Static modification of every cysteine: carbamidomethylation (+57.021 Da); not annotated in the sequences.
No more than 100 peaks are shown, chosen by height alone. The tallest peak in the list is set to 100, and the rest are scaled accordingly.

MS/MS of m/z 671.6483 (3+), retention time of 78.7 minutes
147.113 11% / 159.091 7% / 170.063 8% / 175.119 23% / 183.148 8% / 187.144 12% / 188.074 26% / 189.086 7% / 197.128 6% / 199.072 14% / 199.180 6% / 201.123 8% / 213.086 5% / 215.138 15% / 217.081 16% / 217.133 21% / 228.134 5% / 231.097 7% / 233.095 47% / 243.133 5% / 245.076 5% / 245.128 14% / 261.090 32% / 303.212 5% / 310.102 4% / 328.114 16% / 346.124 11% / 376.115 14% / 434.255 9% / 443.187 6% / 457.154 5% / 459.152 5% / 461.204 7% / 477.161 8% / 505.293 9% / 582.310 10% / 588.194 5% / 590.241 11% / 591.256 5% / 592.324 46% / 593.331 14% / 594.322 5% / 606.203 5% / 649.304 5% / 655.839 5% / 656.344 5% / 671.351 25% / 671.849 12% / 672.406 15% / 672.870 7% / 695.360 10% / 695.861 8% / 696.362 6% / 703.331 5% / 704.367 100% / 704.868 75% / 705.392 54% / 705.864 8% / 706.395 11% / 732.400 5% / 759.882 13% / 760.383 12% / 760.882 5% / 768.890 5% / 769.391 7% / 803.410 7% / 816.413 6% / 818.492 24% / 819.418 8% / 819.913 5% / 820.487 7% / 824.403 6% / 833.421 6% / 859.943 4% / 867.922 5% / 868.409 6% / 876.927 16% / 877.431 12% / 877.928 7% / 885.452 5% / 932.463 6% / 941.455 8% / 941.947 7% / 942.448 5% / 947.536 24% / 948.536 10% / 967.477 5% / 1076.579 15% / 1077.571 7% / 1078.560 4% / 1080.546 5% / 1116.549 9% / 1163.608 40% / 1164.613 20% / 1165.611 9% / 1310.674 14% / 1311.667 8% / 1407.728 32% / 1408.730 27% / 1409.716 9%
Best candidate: MEDTEPFSEELLSAMKR
Assignment confidence: 99%
Modified residues: none; Chemical formula: C85H137N21O31S2; Precursor mass error: -0.0 ppm; Bond coverage: 15 of 16; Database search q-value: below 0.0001; Neutral mass: 2011.923 Da; Order not fixed by the main ion series: none
Peak assignments: 175.12 (y1), 189.09 (internal DT-CO), 199.07 (internal DT-H2O), 201.12 (internal LS), 213.09 (internal TE-H2O), 215.14 (internal EL-CO), 217.08 (internal DT), 217.13 (internal PF-CO), 231.10 (internal TE), 233.10 (a2), 243.13 (internal EL), 245.08 (internal ED), 245.13 (internal PF), 261.09 (b2), 303.21 (y2), 328.11 (internal EDT-H2O), 346.12 (internal EDT), 376.12 (b3), 434.26 (y3), 459.15 (b4-H2O), 461.20 (internal EPFS), 477.16 (b4), 505.29 (y4), 582.31 (y10++), 588.19 (b5-H2O), 590.24 (internal PFSEE), 592.32 (y5), 593.33 (y5 iso1), 606.20 (b5), 655.84 (y11++), 656.34 (y11++ iso1), 695.36 (y12-H2O++), 695.86 (y12-H2O++ iso1), 696.36 (y12-H2O++ iso2), 703.33 (internal PFSEEL), 704.37 (y12++), 704.87 (y12++ iso1), 759.88 (y13-H2O++), 760.38 (y13-H2O++ iso1), 760.88 (y13-H2O++ iso2), 768.89 (y13++), 769.39 (y13++ iso1), 818.49 (y7), 819.42 (y14++), 819.91 (y14++ iso1), 867.92 (y15-H2O++), 868.41 (y15-NH3++), 876.93 (y15++), 877.43 (y15++ iso1), 877.93 (y15++ iso2), 941.46 (y16++), 947.54 (y8), 948.54 (y8 iso1), 1076.58 (y9), 1163.61 (y10), 1164.61 (y10 iso1), 1165.61 (y10 iso2), 1310.67 (y11), 1311.67 (y11 iso1), 1407.73 (y12), 1408.73 (y12 iso1)

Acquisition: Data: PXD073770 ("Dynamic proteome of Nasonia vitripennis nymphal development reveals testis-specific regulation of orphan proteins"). The sample was taken from Nasonia vitripennis. Protease for the digest: trypsin. Spectrometer: Q Exactive HF.